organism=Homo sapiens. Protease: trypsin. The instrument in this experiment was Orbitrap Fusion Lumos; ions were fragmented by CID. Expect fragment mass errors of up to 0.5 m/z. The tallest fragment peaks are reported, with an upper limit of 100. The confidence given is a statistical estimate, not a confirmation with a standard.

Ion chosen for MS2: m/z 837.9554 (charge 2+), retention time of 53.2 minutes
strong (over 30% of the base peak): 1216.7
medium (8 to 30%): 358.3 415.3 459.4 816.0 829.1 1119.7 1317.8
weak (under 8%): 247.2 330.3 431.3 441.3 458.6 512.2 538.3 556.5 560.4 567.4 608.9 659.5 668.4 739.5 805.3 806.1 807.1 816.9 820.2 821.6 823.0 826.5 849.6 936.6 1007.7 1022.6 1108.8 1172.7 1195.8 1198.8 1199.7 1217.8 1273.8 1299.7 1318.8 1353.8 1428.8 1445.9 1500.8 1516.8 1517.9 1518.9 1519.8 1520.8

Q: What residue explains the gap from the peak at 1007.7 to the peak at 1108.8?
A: Measured gap 101.1 versus residue mass 101.0: a match to threonine (T).

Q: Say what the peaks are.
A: {"330.3": "a_1", "358.3": "b_1", "431.3": "a_2", "441.3": "b_2-H2O", "459.4": "b_2", "560.4": "y_11++", "567.4": "y_5", "608.9": "y_12++", "668.4": "y_6", "826.5": "y_8", "829.1": "prec-H2O++", "849.6": "b_6", "936.6": "b_7", "1007.7": "b_8", "1022.6": "y_10", "1108.8": "b_9", "1119.7": "y_11", "1195.8": "b_10", "1198.8": "y_12-H2O", "1216.7": "y_12", "1217.8": "y_12 iso1", "1317.8": "y_13", "1318.8": "y_13 iso1", "1353.8": "b_12"}

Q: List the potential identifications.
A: {"[TMT6plex]-QTPPPVSATSGTFR": "high"}

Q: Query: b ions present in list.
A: b1, b2, b6, b7, b8, b9, b10 and b12.

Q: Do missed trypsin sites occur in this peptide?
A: No site was missed.